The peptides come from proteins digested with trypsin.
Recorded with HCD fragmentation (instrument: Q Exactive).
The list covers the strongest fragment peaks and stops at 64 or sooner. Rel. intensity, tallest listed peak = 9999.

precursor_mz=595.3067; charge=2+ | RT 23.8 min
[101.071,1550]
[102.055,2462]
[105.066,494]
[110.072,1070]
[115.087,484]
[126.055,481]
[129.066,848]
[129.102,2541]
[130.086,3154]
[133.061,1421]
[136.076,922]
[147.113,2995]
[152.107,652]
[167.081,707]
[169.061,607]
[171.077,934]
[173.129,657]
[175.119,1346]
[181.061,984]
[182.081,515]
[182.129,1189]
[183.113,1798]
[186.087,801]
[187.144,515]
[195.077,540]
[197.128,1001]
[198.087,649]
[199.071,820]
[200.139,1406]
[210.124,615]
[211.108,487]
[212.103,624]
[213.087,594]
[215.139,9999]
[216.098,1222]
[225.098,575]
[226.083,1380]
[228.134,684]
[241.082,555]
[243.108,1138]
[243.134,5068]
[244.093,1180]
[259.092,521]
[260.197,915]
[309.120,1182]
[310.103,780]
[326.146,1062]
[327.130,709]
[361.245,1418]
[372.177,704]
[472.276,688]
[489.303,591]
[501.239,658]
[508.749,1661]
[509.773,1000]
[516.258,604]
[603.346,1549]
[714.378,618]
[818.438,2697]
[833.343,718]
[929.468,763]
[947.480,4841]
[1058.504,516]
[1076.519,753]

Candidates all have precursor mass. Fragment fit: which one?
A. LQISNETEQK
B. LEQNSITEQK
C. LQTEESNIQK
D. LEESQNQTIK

D, which is LEESQNQTIK. Compare the matched b and y ions: 2 for A, 4 for B, 2 for C and 10 for D.

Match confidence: high
Peaks accounted for: 215.139 [a2]; 243.134 [b2]; 947.480 [y8]; 130.086 [y1-NH3]; 147.113 [y1]; 818.438 [y7]; 129.102 [y1-H2O]; 102.055 [imm(E)]; 101.071 [imm(Q)]; 603.346 [y5]; 361.245 [y3]; 216.098 [int(SQ)]; 243.108 [int(QN)]; 260.197 [y2]; 929.468 [y8-H2O]; 1076.519 [y9]; 372.177 [b3]; 472.276 [y4-NH3]; 198.087 [int(SQ-H2O)]; 714.378 [y6-NH3]; 489.303 [y4]; 241.082 [int(EE-H2O)]; 259.092 [int(EE)]; 1058.504 [y9-H2O]